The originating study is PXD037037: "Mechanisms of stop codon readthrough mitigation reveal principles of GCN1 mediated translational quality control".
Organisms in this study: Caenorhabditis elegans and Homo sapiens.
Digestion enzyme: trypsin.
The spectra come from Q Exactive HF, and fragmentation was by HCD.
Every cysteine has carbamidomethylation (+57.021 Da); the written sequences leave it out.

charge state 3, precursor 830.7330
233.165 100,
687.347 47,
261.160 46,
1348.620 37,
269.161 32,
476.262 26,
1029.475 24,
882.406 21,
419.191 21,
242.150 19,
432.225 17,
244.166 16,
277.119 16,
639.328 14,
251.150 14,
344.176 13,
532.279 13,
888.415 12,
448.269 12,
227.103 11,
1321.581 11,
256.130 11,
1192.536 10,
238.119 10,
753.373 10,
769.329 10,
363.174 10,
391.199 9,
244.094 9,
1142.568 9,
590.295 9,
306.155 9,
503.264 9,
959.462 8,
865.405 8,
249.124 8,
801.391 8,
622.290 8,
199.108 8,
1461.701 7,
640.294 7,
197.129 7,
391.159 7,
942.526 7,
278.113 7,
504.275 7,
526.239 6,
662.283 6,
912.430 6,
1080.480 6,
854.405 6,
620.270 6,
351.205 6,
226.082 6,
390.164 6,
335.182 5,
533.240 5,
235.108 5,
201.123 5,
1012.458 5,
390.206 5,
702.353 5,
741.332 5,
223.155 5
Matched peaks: 269.161: y2 +IH | 432.225: y3 +Y | 503.264: y4 +A | 590.295: y5 +S | 687.347: y6 +P | 344.176: y6++ | 801.391: y7 +N | 888.415: y8 +S | 959.462: y9 +A | 1348.620: y12 +PEY | 1461.701: y13 +L | 912.430: y17++ | 261.160: b2 +LF | 390.206: b3 +E | 1029.475: b9 | 1142.568: b10 +L | 251.150: y2-H2O | 1012.458: b9-NH3 | 233.165: a2 | 199.108: internal PE-CO | 226.082: internal EN-H2O | 227.103: internal PE | 235.108: internal YA | 238.119: internal PSA-H2O | 244.094: internal EN | 249.124: internal FE-CO | 256.130: internal PSA | 277.119: internal FE | 278.113: internal NY | 306.155: internal PAH | 390.164: internal PEY | 391.159: internal FEN | 419.191: internal PSAY | 532.279: internal PSAYI | 662.283: internal PEYASN
Interpretation: LFENYGPAHLPEYASNPSAYIH
Match probability: 0.99
PTMs: none
Elemental formula: C116H160N28O34
Calculated mass: 2489.1652 Da
Precursor mass error: +4.8 ppm
Explained intensity: 67%
Bond coverage: 13 of 21
Looks chimeric with: AAVVEYFTAGDYMPK [z=2] - 242.150: b3 | 244.166: y2 | 882.406: y8 | 1192.536: y10 | 1321.581: y11